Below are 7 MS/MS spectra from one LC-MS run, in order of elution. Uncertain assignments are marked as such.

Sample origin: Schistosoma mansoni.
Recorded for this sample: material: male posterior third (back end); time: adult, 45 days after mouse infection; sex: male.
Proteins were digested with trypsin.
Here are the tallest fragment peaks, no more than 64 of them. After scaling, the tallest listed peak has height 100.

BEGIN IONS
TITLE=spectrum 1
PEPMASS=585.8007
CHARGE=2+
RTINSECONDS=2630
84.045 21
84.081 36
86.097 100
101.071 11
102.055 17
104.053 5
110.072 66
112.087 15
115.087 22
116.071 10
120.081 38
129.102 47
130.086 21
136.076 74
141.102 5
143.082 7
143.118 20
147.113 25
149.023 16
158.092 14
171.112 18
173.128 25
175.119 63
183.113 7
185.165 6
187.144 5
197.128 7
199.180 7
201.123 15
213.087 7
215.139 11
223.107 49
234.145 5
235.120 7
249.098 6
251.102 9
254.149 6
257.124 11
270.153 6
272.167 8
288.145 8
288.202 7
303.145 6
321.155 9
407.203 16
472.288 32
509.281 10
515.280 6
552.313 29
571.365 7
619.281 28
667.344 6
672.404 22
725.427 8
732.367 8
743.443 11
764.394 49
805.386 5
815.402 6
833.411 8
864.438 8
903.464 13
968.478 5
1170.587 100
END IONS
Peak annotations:
* 175.119 = y1 +R
* 552.313 = y4 +LTY
* 667.344 = y5 +D
* 764.394 = y6 +P
* 251.102 = b2 +SY
* 407.203 = b3 +R
* 619.281 = b5 +PD
* 732.367 = b6 +L
* 833.411 = b7 +T
* 158.092 = y1-NH3
* 321.155 = y2-NH3
* 903.464 = y7-NH3
* 815.402 = b7-H2O
* 223.107 = a2
* 1170.587 = prec
* 86.097 = L/I immonium
* 112.087 = R-NH3 immonium
* 136.076 = Y immonium
Proposed peptides:
- SYRPDLTYR (prob. 99%)

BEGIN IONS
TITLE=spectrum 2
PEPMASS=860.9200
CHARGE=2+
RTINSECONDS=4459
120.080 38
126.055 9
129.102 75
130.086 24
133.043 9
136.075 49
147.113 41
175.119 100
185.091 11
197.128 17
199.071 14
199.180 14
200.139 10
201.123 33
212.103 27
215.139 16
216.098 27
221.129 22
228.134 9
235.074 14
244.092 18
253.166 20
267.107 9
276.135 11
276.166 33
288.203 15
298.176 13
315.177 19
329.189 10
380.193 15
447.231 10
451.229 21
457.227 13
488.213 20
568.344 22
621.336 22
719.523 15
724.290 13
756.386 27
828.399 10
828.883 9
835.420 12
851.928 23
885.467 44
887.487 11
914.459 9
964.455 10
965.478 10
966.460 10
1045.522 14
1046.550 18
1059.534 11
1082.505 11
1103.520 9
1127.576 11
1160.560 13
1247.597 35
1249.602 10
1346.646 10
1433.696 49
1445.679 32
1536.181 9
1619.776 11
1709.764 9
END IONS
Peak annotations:
* 175.119 = y1 +R
* 1045.522 = y9
* 1160.560 = y10 +D
* 1445.679 = y13 +LGD
* 276.135 = b2 +QF
* 851.928 = prec-H2O²⁺
* 120.080 = F immonium
Proposed peptides:
- QFLGDDPQKSPDFAR (prob. 90%)

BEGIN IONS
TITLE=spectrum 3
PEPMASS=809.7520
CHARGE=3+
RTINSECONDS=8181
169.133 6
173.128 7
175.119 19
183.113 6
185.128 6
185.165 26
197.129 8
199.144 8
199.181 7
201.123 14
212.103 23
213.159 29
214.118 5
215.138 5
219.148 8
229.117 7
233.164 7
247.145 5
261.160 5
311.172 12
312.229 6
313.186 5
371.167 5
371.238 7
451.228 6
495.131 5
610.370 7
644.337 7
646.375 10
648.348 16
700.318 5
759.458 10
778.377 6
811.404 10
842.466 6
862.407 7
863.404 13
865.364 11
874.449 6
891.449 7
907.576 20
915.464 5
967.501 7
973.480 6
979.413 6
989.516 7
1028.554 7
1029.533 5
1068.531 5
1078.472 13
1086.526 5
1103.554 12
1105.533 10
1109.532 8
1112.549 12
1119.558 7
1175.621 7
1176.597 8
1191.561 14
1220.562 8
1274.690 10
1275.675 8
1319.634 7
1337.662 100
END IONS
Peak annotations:
* 610.370 = y5
* 1112.549 = y9
* 1337.662 = y11 +PQ
* 213.159 = b2 +LV
* 312.229 = b3 +V
* 185.165 = a2
* 311.172 = int(PNV)
Proposed peptides:
- LVVFFSSPNVPQC(+57.02)DQVHNVLK (prob. 90%)

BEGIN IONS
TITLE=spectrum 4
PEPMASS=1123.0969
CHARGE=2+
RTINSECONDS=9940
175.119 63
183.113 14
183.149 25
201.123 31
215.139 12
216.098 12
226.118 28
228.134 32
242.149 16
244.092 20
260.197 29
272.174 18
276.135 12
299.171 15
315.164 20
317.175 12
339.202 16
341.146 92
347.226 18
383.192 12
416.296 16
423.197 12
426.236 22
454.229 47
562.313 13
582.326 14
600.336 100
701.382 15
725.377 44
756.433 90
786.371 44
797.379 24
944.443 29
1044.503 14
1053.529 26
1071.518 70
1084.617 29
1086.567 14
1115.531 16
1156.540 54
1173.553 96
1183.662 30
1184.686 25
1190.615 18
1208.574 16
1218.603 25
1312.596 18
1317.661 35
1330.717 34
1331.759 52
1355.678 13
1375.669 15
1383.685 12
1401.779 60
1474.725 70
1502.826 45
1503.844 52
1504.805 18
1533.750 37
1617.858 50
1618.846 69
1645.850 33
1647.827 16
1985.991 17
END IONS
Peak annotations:
* 175.119 = y1 +R
* 416.296 = y3 +IK
* 756.433 = y6 +PQD
* 1084.617 = y9 +QSL
* 1183.662 = y10 +V
* 1401.779 = y12 +AF
* 701.382 = y12²⁺
* 1502.826 = y13 +T
* 228.134 = b2 +LN
* 299.171 = b3 +A
* 1044.503 = b10-H2O
Proposed peptides:
- LNAESDLTAFVQSLPQDIKR (prob. 90%)

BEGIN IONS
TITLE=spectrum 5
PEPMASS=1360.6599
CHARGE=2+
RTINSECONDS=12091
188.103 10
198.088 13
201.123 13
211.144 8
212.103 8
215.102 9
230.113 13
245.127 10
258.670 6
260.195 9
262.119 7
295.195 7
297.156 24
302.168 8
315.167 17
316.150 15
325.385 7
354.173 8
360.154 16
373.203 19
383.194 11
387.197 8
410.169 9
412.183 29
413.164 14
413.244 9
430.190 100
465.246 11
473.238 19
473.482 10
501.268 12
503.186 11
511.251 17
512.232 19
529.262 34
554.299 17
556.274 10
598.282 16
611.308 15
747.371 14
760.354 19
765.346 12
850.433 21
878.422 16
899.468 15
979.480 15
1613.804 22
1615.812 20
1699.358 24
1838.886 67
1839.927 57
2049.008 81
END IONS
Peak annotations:
* 260.195 = y2 +IK
* 554.299 = y4 +YM
* 315.167 = b3 +NTV
* 430.190 = b4 +D
* 529.262 = b5 +V
* 899.468 = y7-CH4SO
* 198.088 = b2-H2O
* 297.156 = b3-H2O
* 412.183 = b4-H2O
* 413.164 = b4-NH3
* 511.251 = b5-H2O
* 512.232 = b5-NH3
* 611.308 = b6-NH3
* 188.103 = a2
* 501.268 = a5
* 316.150 = int(TVD)
* 360.154 = int(DPF)
* 473.238 = int(DPFI)
Proposed peptides:
- NTVDVVSVNDPFIDLEYM(+15.99)VYMIK (prob. 60%)
- none of these (prob. 40%)

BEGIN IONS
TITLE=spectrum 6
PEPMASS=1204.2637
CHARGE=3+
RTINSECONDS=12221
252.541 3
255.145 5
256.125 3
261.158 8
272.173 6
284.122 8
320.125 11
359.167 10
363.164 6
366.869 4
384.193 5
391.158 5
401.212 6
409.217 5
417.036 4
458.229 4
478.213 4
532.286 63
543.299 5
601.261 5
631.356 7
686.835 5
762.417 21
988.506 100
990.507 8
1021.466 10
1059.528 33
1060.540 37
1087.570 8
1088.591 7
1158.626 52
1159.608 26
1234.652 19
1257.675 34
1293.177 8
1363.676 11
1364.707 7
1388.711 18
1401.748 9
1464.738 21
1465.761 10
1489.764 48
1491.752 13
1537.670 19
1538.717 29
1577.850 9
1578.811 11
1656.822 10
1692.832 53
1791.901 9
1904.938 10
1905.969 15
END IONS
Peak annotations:
* 401.212 = y3 +PER
* 762.417 = y6 +LFT
* 988.506 = y8 +PE
* 1059.528 = y9 +A
* 1158.626 = y10 +V
* 1257.675 = y11 +V
* 1388.711 = y12 +M
* 1489.764 = y13 +T
* 1293.177 = y22²⁺
* 1537.670 = b15
* 384.193 = y3-NH3
* 284.122 = b3-H2O
* 261.158 = int(FL)
* 359.167 = int(PNF)
* 1060.540 = y9 M+1
Proposed peptides:
- DSVGSSGGYTDNQLRPNFLITMVVAPELFTPER (prob. 90%)

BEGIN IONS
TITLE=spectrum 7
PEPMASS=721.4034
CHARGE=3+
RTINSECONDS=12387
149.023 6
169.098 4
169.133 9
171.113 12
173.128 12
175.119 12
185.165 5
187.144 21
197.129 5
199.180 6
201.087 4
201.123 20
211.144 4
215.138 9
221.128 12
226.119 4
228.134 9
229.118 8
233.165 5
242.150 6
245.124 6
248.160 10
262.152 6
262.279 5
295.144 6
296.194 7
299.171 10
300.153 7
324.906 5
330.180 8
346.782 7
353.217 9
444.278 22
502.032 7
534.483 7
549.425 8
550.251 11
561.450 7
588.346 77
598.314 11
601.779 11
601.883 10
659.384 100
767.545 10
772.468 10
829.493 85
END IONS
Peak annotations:
* 175.119 = y1 +R
* 262.152 = y2 +S
* 588.346 = y6
* 659.384 = y7 +A
* 772.468 = y8 +L
* 829.493 = y9 +G
* 171.113 = b2 +VA
* 300.153 = b3 +E
* 245.124 = y2-NH3
* 173.128 = int(SL-CO)
* 201.087 = int(AE)
* 201.123 = int(SL)
* 228.134 = int(GLG)
* 242.150 = int(LQ)
* 295.144 = int(FF)
* 299.171 = int(IQG)
Proposed peptides:
- VAESLQFFIQGLGLAGGLVSR (prob. 90%)